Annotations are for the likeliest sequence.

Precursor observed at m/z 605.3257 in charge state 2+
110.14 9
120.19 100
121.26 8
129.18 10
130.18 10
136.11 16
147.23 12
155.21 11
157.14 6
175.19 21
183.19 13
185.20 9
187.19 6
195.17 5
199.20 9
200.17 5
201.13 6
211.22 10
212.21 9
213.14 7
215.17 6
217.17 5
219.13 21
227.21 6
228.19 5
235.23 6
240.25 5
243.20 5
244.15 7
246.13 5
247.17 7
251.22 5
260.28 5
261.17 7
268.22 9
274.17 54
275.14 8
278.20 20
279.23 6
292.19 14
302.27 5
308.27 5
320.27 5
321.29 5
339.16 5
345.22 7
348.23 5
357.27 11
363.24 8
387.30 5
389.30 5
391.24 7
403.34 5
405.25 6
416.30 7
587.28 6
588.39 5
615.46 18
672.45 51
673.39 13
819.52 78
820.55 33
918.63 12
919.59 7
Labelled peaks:
175.19  y(1)
405.25  y(3)
615.46  y(5)
308.27  y(5) 2+
672.45  y(6)
819.52  y(7)
918.63  y(8)
292.19  b(3)
391.24  b(4)
157.14  y(1)-H2O
387.30  y(3)-H2O
274.17  b(3)-H2O
363.24  a(4)
120.19  imm F
673.39  y(6) iso1
820.55  y(7) iso1
919.59  y(8) iso1
Match: GSFVFGPIVMR
Estimated confidence: 99%
Runners-up: n/a
PTMs: none
Calculated monoisotopic mass: 1208.6376 Da
Mass error: -0.6 ppm
Matched intensity: 55%
Bonds covered: 6 of 10
Protein match: Pentatricopeptide repeat-containing protein 2, mitochondrial (LOC552071, A0A7M7GLW3)
Organism: Apis mellifera
Neutral mass: 1208.637 Da
Cleavage: one end was not made by the enzyme
Order taken from the database: G1-F3, P7-I8, V9-M10

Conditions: Taxon: Apis mellifera. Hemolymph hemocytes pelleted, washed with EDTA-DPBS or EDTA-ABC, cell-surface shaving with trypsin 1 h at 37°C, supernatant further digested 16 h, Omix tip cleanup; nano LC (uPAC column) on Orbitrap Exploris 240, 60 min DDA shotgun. Enzymatic digestion was performed using trypsin. Mass spectrometer: Orbitrap Exploris 240. Fragmentation method: HCD. Fragment m/z values are accurate only to about 0.5.